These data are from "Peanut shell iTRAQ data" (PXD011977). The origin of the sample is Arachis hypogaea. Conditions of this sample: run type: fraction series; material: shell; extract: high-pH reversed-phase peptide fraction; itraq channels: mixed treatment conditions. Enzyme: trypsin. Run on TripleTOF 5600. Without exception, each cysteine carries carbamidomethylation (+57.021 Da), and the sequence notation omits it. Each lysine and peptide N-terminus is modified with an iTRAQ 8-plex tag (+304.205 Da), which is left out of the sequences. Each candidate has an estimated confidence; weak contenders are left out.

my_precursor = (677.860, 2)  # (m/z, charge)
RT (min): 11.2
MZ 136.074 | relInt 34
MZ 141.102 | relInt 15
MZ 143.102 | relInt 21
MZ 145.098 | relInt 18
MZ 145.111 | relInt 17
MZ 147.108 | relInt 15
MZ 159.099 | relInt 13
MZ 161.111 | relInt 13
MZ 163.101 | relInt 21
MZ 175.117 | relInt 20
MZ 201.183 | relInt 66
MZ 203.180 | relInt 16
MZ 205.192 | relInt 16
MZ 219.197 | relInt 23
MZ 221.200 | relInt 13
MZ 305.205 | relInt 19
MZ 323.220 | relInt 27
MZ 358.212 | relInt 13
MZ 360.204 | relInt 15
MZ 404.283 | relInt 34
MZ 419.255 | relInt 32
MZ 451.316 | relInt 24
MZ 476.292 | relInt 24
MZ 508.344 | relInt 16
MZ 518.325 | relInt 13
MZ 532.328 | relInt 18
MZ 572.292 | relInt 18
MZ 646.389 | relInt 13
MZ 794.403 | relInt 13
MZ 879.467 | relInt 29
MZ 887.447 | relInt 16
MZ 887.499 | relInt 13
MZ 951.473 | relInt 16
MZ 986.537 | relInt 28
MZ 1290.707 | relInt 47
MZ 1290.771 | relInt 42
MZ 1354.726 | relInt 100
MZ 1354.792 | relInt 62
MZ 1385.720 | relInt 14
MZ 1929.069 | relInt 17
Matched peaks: 175.117 (y1 +R) | 476.292 (y4 +TLS) | 951.473 (y8) | 404.283 (b1 +V) | 518.325 (b2 +N) | 879.467 (b5 +VM(ox)D) | 358.212 (y3-17)
Best hit: VNVM(ox)DTLSR, 98%
Modifications: oxidation on M4
Calculated mass: 1353.7229 Da
Explained intensity: 15%
Protein match: 26S proteasome non-ATPase regulatory subunit 2 homolog (Ahy_A03g015199, A0A445E060)
Species: Arachis hypogaea
Order not shown by the fragments: V3-D5, T6-S8